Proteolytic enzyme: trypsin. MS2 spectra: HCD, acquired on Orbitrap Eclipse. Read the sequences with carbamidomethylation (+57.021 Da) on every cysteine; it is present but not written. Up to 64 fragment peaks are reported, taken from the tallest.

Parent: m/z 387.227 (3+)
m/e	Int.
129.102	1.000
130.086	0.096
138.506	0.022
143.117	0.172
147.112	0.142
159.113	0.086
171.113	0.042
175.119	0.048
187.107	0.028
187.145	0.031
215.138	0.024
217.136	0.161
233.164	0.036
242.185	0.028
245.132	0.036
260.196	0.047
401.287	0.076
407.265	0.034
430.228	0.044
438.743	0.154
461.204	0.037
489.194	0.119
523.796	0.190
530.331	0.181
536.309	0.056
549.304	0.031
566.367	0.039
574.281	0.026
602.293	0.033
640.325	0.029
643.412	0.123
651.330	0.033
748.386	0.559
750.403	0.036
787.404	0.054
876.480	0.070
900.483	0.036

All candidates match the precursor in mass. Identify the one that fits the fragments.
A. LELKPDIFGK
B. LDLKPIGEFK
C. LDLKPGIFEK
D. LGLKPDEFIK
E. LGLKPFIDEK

(D)

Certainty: 0.99
Assigned peaks: 129.10 -> y1-H2O, 130.09 -> y1-NH3, 143.12 -> a2, 147.11 -> y1, 171.11 -> b2, 242.19 -> y2-H2O, 260.20 -> y2, 407.27 -> y3, 430.23 -> y7-NH3^2+, 438.74 -> y7^2+, 489.19 -> int PDEF, 523.80 -> y9^2+, 536.31 -> y4, 651.33 -> y5, 748.39 -> y6, 876.48 -> y7, 900.48 -> b8